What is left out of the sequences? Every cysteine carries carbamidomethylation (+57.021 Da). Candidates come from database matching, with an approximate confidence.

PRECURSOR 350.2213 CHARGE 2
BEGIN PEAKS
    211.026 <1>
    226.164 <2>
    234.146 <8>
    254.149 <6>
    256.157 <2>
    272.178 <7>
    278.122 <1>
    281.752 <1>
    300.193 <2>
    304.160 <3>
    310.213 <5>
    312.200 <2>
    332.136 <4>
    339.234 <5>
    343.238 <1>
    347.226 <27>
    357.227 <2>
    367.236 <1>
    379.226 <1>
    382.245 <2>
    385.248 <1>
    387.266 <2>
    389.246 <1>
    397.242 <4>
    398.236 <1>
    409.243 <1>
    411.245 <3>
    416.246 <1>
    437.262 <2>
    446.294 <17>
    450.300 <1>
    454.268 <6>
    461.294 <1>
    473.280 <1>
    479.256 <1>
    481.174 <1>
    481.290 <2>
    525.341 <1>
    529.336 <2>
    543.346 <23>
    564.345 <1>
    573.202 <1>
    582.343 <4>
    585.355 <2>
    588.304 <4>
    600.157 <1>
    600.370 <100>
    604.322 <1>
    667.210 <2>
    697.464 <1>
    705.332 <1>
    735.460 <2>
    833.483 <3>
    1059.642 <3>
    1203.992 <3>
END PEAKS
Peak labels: 234.146 = y2 | 347.226 = y3 | 446.294 = y4 | 543.346 = y5 | 272.178 = y5²⁺ | 600.370 = y6 | 254.149 = b3 | 525.341 = y5-H2O | 300.193 = int. VIS | 310.213 = int. PVI | 397.242 = int. PVIS
Assignment: VGPVISK - almost certain
Modifications: none
Molecular formula: C32H58N8O9
Precursor mass error: -6.6 ppm
Intensity explained: 69%
Bond coverage: 5 of 6
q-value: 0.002
Observed mass: 698.428 Da

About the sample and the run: Enzyme used for proteolysis: trypsin. The mass spectrometer used for acquisition was timsTOF Pro.